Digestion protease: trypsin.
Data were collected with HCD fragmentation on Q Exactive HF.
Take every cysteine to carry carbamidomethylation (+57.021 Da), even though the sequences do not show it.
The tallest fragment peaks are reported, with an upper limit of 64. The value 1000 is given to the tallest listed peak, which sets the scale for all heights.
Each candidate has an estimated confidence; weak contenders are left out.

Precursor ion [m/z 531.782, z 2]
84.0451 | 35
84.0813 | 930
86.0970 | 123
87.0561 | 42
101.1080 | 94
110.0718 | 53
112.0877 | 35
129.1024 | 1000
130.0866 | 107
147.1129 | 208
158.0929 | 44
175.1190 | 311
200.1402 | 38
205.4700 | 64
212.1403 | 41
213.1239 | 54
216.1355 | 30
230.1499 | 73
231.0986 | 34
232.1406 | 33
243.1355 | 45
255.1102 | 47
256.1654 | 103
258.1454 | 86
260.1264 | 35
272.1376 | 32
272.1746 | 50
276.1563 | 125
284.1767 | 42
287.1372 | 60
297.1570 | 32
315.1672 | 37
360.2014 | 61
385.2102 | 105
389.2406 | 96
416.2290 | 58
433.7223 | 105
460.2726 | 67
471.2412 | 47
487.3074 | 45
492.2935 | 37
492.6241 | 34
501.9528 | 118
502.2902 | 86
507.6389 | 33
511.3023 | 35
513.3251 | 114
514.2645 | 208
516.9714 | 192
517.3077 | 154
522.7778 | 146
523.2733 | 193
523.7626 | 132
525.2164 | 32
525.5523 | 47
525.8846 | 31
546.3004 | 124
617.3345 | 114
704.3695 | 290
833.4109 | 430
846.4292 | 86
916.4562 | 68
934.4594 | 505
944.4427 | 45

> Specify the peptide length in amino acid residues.
It contains 10 residues.

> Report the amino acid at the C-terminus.
Arginine (R).

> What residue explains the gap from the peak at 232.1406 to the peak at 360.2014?
The peaks are 128.0608 apart, matching glutamine (Q) with residue mass 128.0586.

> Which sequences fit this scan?
KTESASVQGR (0.99)

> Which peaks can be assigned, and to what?
imm. K-NH3	84.08
y9	934.46
y8	833.41
y1	175.12
y7	704.37
prec-NH3^2	523.27
prec-H2O^2	522.78
y5	546.30
y6	617.33
a1	101.11
internal-ASV	258.15
b2	230.15
y9-H2O	916.46
y3	360.20
b2-NH3	213.12
y1-NH3	158.09
b2-H2O	212.14
internal-SVQ	315.17
imm. R-NH3	112.09
imm. E-H2O	84.05
y2	232.14
internal-SVQ-H2O	297.16

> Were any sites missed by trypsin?
1 missed: after K1.

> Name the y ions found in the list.
y1, y2, y3, y5, y6, y7, y8 and y9.

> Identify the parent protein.
Ribosome-binding protein 1 (RRBP1, Q9P2E9), residues 599 to 608.